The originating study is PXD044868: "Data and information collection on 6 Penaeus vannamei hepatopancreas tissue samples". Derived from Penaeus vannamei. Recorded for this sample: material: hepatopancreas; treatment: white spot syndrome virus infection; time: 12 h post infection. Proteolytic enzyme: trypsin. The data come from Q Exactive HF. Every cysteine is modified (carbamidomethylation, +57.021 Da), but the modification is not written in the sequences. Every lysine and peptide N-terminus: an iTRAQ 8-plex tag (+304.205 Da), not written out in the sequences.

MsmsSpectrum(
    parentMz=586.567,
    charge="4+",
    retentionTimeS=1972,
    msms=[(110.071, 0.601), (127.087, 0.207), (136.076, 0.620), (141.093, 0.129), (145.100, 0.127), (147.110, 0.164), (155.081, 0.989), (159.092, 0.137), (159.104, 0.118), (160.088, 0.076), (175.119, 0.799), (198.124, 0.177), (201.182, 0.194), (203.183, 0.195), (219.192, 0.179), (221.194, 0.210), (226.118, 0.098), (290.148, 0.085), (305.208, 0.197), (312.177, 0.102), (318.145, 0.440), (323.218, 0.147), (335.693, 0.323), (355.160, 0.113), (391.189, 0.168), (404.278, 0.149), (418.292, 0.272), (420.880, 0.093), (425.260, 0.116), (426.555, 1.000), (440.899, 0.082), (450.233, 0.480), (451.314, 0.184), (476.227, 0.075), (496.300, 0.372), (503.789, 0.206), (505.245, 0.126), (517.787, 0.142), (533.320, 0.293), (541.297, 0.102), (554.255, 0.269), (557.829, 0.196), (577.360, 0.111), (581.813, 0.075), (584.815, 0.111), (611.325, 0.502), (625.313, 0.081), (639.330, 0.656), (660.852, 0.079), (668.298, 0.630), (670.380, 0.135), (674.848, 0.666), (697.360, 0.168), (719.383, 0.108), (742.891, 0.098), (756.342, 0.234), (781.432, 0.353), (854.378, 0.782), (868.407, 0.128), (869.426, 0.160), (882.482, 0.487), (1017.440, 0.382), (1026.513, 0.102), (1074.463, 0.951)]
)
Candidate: VEHLGGHQDAITGIDALHR (very strong, 99%)
Molecular formula: C94[13C]7H163N32[15N]O31
Theoretical neutral mass: 2342.2398 Da
Intensity explained: 41%
Bonds covered: 14 of 18
Protein: Putative U3 small nucleolar RNA-interacting protein 2-like (C7M84_013612, A0A423SVM2)
Location: 272-290
Species: Penaeus vannamei
Neutral mass: 2342.239 Da
What each peak is:
H immonium: 110.071
y1: 175.119
y2: 312.177
b3^2+: 335.693
b1: 404.278
y3: 425.260
b9^3+: 426.555
b10^3+: 450.233
y4: 496.300
b7^2+: 517.787
b2: 533.320
b8^2+: 581.813
y5: 611.325
b9^2+: 639.330
b3: 670.380
b10^2+: 674.848
y7: 781.432
y8: 882.482